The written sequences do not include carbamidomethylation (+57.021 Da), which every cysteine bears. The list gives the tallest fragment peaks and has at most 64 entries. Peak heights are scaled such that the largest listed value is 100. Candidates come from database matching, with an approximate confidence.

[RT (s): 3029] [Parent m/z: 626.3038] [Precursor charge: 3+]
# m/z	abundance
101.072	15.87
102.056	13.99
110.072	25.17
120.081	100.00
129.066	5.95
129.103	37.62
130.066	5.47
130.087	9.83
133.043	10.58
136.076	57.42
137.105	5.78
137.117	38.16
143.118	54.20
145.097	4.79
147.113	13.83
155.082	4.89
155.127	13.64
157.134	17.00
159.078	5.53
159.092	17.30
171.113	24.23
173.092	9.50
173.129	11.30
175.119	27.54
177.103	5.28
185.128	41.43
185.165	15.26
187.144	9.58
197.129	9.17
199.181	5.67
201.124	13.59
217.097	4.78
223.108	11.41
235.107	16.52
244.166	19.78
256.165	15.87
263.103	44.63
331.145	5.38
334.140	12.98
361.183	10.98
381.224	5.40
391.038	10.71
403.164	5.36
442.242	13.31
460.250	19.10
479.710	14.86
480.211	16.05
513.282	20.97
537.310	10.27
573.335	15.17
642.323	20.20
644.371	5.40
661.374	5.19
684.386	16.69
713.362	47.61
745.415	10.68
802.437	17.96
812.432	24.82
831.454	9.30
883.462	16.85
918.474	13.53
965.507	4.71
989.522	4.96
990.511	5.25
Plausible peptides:
- AVCM(ox)LSNTTAVAEAWAR(+10): firm
Molecular formula: C72[13C]6H127N19[15N]4O26S2 | Monoisotopic mass: 1875.8847 Da | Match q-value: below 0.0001 | From protein: Tubulin alpha-1C chain (TUBA1C, Q9BQE3) | Position in protein: 374-390 | Precursor neutral mass: 1875.890 Da | Order not fixed by the main ion series: A1-V2, M4-T9
Annotated peaks:
* 102.056 = imm E
* 133.043 = imm C(cam)
* 143.118 = a2
* 159.092 = imm W
* 171.113 = b2
* 185.128 = y1
* 256.165 = y2
* 331.145 = b3
* 442.242 = y3
* 513.282 = y4
* 642.323 = y5
* 713.362 = y6
* 812.432 = y7
* 883.462 = y8

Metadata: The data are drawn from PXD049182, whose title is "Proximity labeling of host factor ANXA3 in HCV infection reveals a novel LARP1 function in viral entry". SILAC-labeled Huh7.5 cells, biotin labeling, streptavidin pull-down of mixed light/heavy lysates, SDS-PAGE and in-gel trypsin digestion; nanoAcquity C18 60 min gradient, Q Exactive DDA top15 HCD. Cleaved with trypsin. For these measurements the instrument was Q Exactive and fragmentation was done by HCD.